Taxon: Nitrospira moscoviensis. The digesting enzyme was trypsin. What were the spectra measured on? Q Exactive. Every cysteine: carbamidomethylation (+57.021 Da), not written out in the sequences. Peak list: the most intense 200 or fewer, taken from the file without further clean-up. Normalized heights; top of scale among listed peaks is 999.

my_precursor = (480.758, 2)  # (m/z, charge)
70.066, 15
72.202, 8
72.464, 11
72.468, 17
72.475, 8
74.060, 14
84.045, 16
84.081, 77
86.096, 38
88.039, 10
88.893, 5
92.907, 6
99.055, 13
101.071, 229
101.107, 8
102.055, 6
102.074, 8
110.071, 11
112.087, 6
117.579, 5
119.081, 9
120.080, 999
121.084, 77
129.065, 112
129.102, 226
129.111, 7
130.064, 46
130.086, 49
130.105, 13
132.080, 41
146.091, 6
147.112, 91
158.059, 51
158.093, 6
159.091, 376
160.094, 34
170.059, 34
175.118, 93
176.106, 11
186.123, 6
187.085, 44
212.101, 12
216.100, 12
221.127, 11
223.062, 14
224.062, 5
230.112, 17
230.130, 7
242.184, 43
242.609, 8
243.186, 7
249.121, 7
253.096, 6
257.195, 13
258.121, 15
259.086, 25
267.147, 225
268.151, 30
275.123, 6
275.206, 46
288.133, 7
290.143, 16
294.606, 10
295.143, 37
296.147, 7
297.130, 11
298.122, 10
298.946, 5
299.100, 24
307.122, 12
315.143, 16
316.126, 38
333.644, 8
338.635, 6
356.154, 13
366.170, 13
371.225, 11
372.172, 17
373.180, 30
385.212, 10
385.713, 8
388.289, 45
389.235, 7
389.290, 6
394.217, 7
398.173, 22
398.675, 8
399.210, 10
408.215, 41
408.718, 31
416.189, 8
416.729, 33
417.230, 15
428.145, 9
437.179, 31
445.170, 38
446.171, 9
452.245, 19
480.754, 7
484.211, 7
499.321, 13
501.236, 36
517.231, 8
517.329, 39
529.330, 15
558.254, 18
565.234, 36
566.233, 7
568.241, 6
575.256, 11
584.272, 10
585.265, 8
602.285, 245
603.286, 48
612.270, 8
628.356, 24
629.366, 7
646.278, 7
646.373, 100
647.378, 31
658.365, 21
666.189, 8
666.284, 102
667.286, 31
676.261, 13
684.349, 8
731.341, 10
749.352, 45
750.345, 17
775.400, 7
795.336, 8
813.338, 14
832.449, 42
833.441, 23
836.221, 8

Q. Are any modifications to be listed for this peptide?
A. Negative.

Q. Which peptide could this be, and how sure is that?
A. GAWEELKK, 99%

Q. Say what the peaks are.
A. [(159.09, "imm. W"), (101.07, "a2"), (129.10, "y1-H2O"), (129.07, "b2"), (646.37, "y5"), (147.11, "y1"), (84.08, "imm. K-NH3"), (130.09, "y1-NH3"), (275.21, "y2"), (388.29, "y3"), (832.45, "y6"), (408.22, "y6-NH3 2+"), (517.33, "y4"), (86.10, "imm. L/I"), (445.17, "int(WEE)"), (160.09, "imm. W isotope"), (416.73, "y6 2+"), (647.38, "y5 isotope"), (408.72, "y6-NH3 2+ isotope"), (628.36, "y5-H2O"), (452.25, "y7 2+"), (558.25, "int(WEEL)"), (372.17, "int(EEL)"), (315.14, "b3"), (84.05, "imm. E-H2O"), (417.23, "y6 2+ isotope"), (257.20, "y2-H2O"), (499.32, "y4-H2O"), (297.13, "b3-H2O"), (371.23, "int(ELK)"), (446.17, "int(WEE) isotope"), (101.11, "imm. K"), (102.07, "a2 isotope"), (102.06, "imm. E"), (389.29, "y3 isotope")]

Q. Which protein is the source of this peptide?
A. Uncharacterized protein (NITMOv2_4475, A0A0K2GIZ3), residues 92 to 99.

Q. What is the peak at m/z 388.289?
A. m/z 388.289 is y3: the last 3 residues (LKK), charge 1+.